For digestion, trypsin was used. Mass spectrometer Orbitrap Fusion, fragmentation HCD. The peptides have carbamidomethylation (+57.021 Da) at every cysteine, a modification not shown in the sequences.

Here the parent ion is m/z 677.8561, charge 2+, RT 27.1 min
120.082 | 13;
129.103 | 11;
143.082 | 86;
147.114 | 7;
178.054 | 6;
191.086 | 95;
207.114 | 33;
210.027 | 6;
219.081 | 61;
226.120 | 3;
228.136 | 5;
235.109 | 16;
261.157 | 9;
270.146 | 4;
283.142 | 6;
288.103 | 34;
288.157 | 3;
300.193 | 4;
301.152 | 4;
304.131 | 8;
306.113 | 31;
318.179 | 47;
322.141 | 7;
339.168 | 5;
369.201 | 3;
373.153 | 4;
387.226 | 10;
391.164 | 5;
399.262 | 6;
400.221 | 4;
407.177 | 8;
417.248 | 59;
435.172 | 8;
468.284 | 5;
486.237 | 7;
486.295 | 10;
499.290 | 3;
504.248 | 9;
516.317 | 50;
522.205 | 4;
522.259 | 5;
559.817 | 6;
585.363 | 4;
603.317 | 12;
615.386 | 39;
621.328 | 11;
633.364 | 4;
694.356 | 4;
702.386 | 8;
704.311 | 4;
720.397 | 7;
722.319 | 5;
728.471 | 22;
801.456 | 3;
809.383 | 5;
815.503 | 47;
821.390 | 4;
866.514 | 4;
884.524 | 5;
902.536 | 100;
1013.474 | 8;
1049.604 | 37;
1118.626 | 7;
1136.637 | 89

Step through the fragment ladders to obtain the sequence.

The precursor has m/z 677.8561 and charge 2+, which gives a neutral mass of 1353.698 Da.

In the y series, reading runs from the C-terminus and begins at water plus a proton (19.018):
y1 147.114: +128.096 = K
y2 261.157: +114.043 = N
y3 318.179: +57.022 = G
y4 417.248: +99.069 = V
y5 516.317: +99.069 = V
y6 615.386: +99.069 = V
y7 728.471: +113.085 = L/I
y8 815.503: +87.032 = S
y9 902.536: +87.033 = S
y10 1049.604: +147.068 = F
y11 1136.637: +87.033 = S
From the last y ion up to MH+: 218.07 = a gap consistent with A + M(+15.99), or M + S

Starting from a proton (1.007), the b series reads from the N-terminus:
b2 219.081: +218.074 = a gap consistent with A + M(+15.99), or M + S
b3 306.113: +87.032 = S

The steps fix [gap 218.074]SFSSLVVVGNK, where a mass stands for residues that they leave open. Read L as L or I.

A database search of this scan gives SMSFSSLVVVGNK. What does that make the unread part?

218.074 Da is SM, whose residues add up to 218.073.
Total: 1353.696 Da calculated, 1353.698 Da from the precursor.

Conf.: very strong, 99%
Annotated peaks: immonium F at 120.082; y1-18 at 129.103; y1 at 147.114; a2 at 191.086; internal SF-28 at 207.114; b2 at 219.081; internal SF at 235.109; y2 at 261.157; internal SSL-18 at 270.146; b3-18 at 288.103; internal SSL at 288.157; internal SLV at 300.193; y3-17 at 301.152; internal SFS-18 at 304.131; b3 at 306.113; y3 at 318.179; internal SFS at 322.141; internal SSLV at 387.226; internal SLVV at 399.262; y4-17 at 400.221; y4 at 417.248; b4-18 at 435.172; y5-17 at 499.290; y5 at 516.317; b5-18 at 522.205; y11-18^2 at 559.817; y6 at 615.386; b7-18 at 722.319; y7 at 728.471; y8 at 815.503; b8-18 at 821.390; y9-18 at 884.524; y9 at 902.536; y10 at 1049.604; y11-18 at 1118.626; y11 at 1136.637